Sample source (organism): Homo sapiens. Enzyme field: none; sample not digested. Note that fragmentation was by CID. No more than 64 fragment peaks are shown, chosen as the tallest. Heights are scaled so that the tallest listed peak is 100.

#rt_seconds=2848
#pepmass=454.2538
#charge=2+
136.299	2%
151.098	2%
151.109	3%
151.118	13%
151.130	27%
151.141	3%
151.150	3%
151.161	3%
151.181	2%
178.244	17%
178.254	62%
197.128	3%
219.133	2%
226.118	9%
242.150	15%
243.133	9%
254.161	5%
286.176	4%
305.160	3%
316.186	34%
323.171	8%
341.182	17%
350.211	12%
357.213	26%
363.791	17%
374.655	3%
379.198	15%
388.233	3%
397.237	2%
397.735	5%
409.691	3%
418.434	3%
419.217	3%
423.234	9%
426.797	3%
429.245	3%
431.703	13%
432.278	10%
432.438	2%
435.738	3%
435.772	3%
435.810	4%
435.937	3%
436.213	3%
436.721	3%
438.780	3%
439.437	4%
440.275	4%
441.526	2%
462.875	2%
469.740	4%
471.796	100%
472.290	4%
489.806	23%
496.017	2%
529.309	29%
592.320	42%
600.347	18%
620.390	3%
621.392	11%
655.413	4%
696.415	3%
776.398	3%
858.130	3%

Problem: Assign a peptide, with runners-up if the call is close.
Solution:
* (-17.03)-QPVAGRPSL: very strong, 99%

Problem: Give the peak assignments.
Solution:
y2 +SL 219.133
y3 +P 316.186
y4 +R 472.290
y5 +G 529.309
y6 +A 600.347
y7^2 +V 350.211
b4 379.198
b6 +GR 592.320
b8 +PS 776.398

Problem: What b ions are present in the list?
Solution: b4, b6 and b8.

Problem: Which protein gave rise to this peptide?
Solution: Neurolysin, mitochondrial (NLN, Q9BYT8), residues 478 to 486.

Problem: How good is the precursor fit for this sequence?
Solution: That is an error of +0.8 ppm, since the calculated m/z is 454.2534.